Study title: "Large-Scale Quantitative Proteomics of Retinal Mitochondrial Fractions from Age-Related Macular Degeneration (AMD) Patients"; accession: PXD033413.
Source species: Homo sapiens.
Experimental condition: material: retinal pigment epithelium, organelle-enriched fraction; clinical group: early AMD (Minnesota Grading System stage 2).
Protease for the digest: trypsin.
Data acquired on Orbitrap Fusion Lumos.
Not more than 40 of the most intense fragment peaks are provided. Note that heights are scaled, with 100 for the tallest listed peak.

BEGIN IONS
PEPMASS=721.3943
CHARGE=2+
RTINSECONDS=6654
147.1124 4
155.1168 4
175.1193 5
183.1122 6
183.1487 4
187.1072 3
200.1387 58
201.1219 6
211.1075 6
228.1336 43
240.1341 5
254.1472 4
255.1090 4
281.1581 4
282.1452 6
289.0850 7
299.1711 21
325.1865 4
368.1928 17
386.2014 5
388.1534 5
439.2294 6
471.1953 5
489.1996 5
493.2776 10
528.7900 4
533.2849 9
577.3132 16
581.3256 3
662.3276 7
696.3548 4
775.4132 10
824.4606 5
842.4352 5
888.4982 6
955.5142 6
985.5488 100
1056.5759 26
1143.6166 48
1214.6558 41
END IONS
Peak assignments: y1 +R at 175.12; y4 +QVM at 533.28; y5 +E at 662.33; y6 +L at 775.41; y7 +L at 888.50; y8 +P at 985.55; y8 2+ at 493.28; y9 +A at 1056.58; y9 2+ at 528.79; y10 +S at 1143.62; y11 +A at 1214.66; b2 +NL at 228.13; b3 +A at 299.17; b4 +S at 386.20; b2-NH3 at 211.11; b3-H2O at 281.16; b3-NH3 at 282.15; b4-H2O at 368.19; b5-H2O at 439.23; a2 at 200.14; int(PLLEQ) at 581.33
Sequences that fit:
1) NLASAPLLEQVMR - 99%
Calculated mass: 1440.7759 Da | Protein match: Sterol 26-hydroxylase, mitochondrial (CYP27A1, Q02318) | Precursor neutral mass: 1440.774 Da | Residues the ladder does not order: N1-L2, Q10-M12